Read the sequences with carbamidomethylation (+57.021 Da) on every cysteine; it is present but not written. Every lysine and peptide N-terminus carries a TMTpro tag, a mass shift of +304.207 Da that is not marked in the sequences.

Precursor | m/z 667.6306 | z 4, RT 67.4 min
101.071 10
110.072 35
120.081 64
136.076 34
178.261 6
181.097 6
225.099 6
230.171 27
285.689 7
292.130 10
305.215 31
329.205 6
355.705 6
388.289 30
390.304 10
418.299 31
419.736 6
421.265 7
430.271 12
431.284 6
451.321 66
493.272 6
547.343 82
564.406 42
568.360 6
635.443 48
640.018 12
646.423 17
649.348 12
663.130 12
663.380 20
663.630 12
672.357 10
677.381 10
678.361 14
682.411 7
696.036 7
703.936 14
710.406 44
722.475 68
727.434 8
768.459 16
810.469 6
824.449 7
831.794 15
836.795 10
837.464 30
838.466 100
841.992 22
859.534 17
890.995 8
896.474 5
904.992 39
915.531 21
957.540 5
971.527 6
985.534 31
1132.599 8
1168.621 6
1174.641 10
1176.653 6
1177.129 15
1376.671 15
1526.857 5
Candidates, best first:
  IEYQFFEDKHSAIK (99%)
Formula: C106[13C]21H194N22[15N]6O33; Matched intensity: 80%; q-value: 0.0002; Protein match: UDP-glucose:glycoprotein glucosyltransferase 1 (Uggt1, Q6P5E4); Neutral mass: 2666.493 Da
Labelled peaks: 838.466: b4, 547.343: b2, 722.475: y4, 451.321: y1, 120.081: Imm-F, 635.443: y3, 710.406: b3, 564.406: y2, 904.992: b9++, 110.072: Imm-H, 136.076: Imm-Y, 985.534: b5, 418.299: b1, 305.215: tag ion, 841.992: y9++, 915.531: y10++, 663.380: precursor-NH3++++, 859.534: y5, 646.423: y6++, 768.459: y8++, 1376.671: b8, 703.936: y7++, 678.361: b11+++, 663.630: precursor-NH3++++ isotope, 430.271: y5++, 649.348: b10+++, 663.130: precursor-H2O++++, 677.381: EDK internal, 101.071: Imm-Q, 390.304: a1, 292.130: YQ internal, 1132.599: b6, 421.265: y5-H2O++, 682.411: a3, 824.449: FEDK internal, 810.469: a4, 431.284: y6+++, 225.099: HS internal, 896.474: b9-NH3++, 957.540: a5

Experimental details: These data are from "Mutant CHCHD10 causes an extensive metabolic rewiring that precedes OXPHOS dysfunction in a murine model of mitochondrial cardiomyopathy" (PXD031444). Biological source: Mus musculus. The sample: material: heart. Cleavage enzyme: trypsin. Instrument = Orbitrap Fusion Lumos; fragmentation = HCD.